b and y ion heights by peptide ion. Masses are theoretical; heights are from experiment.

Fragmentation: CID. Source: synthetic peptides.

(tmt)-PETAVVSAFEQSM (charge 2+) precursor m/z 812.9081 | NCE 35
'365.149','71' [y3]
'456.266','71' [b2]
'494.192','143' [y4]
'557.313','71' [b3]
'628.350','250' [b4]
'641.260','321' [y5]
'712.297','250' [y6]
'727.419','643' [b5]
'826.487','1000' [b6]
'898.398','357' [y8]
'913.519','286' [b7]
'984.556','535' [b8]
'997.466','143' [y9]
'1068.503','36' [y10]
'1131.625','500' [b9]
'1260.667','214' [b10]
'1388.726','71' [b11]

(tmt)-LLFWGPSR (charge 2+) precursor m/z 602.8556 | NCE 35
'175.119','60' [y1]
'343.254','790' [b1]
'359.204','60' [y3]
'416.225','260' [y4]
'456.338','1000' [b2]
'603.407','10' [b3]
'749.373','590' [y6]
'789.486','460' [b4]
'846.508','770' [b5]
'862.457','870' [y7]
'943.560','20' [b6]
'1030.592','210' [b7]

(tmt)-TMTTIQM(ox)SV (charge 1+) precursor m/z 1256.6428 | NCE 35
'462.258','120' [b2]
'480.212','10' [y4]
'563.306','210' [b3]
'664.354','580' [b4]
'777.438','960' [b5]
'795.392','10' [y7]
'905.496','1000' [b6]
'926.432','50' [y8]
'1052.532','510' [b7]
'1139.564','570' [b8]

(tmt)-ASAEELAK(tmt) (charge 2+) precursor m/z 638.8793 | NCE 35
'301.207','300' [b1]
'345.223','60' [y4 2+]
'376.276','740' [y1]
'388.239','290' [b2]
'445.263','20' [y6 2+]
'447.313','570' [y2]
'459.276','210' [b3]
'488.779','10' [y7 2+]
'560.397','1000' [y3]
'588.319','580' [b4]
'689.440','700' [y4]
'717.362','790' [b5]
'818.482','390' [y5]
'830.446','520' [b6]
'889.519','330' [y6]
'901.483','510' [b7]
'976.551','540' [y7]

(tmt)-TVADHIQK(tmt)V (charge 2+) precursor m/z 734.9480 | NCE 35
'331.218','80' [b1]
'430.286','110' [b2]
'475.344','110' [y2]
'501.323','90' [b3]
'520.309','10' [y7 2+]
'569.843','30' [y8 2+]
'603.403','220' [y3]
'616.350','1000' [b4]
'676.409','570' [b8 2+]
'716.487','180' [y4]
'753.409','140' [b5]
'853.546','880' [y5]
'866.493','140' [b6]
'968.573','120' [y6]
'994.552','70' [b7]
'1039.610','140' [y7]
'1138.678','90' [y8]

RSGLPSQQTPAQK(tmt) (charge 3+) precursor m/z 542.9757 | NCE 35
'244.140','20' [b2]
'252.671','10' [y2 2+]
'336.716','850' [y4 2+]
'363.698','10' [b7 2+]
'376.276','160' [y1]
'387.240','150' [y5 2+]
'414.246','130' [b4]
'427.728','50' [b8 2+]
'451.269','50' [y6 2+]
'478.251','1000' [b9 2+]
'504.334','180' [y2]
'511.299','30' [b5]
'515.298','50' [y7 2+]
'526.778','80' [b10 2+]
'562.296','130' [b11 2+]
'575.371','60' [y3]
'598.331','40' [b6]
'607.341','160' [y9 2+]
'626.326','160' [b12 2+]
'672.424','550' [y4]
'692.393','20' [y11 2+]
'726.389','30' [b7]
'773.472','40' [y5]
'854.448','60' [b8]
'955.496','220' [b9]

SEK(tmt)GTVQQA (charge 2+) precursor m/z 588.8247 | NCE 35
'218.114','40' [y2]
'346.172','70' [y3]
'416.242','20' [b6 2+]
'445.241','30' [y4]
'480.272','130' [b7 2+]
'480.787','110' [y7 2+]
'544.301','1000' [b8 2+]
'545.309','230' [y8 2+]
'546.288','50' [y5]
'574.340','80' [b3]
'603.310','20' [y6]
'631.361','10' [b4]
'732.409','60' [b5]
'831.477','300' [b6]
'959.536','260' [b7]
'960.568','140' [y7]

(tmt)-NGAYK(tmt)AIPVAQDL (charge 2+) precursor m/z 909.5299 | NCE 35
'344.213','10' [b1]
'375.187','10' [y3]
'401.235','10' [b2]
'446.225','20' [y4]
'472.272','30' [b3]
'532.319','190' [b6 2+]
'588.861','570' [b7 2+]
'635.335','40' [b4]
'637.387','60' [b8 2+]
'642.346','320' [y6]
'673.898','20' [y10 2+]
'686.921','350' [b9 2+]
'722.440','180' [b10 2+]
'755.430','40' [y7]
'786.469','290' [b11 2+]
'826.467','10' [y8]
'843.983','1000' [b12 2+]
'992.593','70' [b5]
'1063.630','200' [b6]
'1176.714','680' [b7]
'1183.725','20' [y9]
'1346.788','20' [y10]
'1372.835','20' [b9]
'1443.872','20' [b10]
'1474.847','20' [y12]